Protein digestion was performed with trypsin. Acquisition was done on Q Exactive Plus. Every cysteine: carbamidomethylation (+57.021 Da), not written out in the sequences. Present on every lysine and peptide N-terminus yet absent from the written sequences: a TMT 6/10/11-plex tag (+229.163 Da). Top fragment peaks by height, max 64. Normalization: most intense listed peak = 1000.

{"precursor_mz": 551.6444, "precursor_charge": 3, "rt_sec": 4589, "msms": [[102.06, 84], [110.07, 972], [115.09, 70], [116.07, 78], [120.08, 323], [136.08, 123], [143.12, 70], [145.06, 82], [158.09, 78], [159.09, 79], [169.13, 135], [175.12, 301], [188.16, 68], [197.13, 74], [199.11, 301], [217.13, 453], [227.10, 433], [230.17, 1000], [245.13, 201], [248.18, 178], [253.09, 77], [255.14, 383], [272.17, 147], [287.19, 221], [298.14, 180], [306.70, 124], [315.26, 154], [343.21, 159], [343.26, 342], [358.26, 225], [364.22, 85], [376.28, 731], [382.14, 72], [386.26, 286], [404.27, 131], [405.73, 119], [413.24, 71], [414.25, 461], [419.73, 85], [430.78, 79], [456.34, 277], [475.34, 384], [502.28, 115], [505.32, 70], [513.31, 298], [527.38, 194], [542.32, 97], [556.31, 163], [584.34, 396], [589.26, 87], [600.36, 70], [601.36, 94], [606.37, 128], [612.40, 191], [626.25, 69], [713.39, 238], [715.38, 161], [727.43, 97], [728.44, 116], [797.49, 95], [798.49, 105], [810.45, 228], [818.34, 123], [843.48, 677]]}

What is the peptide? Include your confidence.
1) ILAGSGDPEAVAAPR (0.99)

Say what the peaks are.
102.06 (imm(E)) | 158.09 (y1-NH3) | 175.12 (y1) | 230.17 (cleaved tag) | 255.14 (y2-NH3) | 272.17 (y2) | 298.14 (int(PEA)) | 315.26 (a1) | 343.21 (y3) | 343.26 (b1) | 405.73 (y8^2) | 414.25 (y4) | 456.34 (b2) | 513.31 (y5) | 527.38 (b3) | 713.39 (y7) | 728.44 (b6) | 810.45 (y8) | 843.48 (b7)
Probably co-isolated: LEAGDHPVELLAR, charge 3, m/z 550.31; its peaks: 600.36 (b4) | 601.36 (y5) | 715.38 (b5) | 797.49 (y7)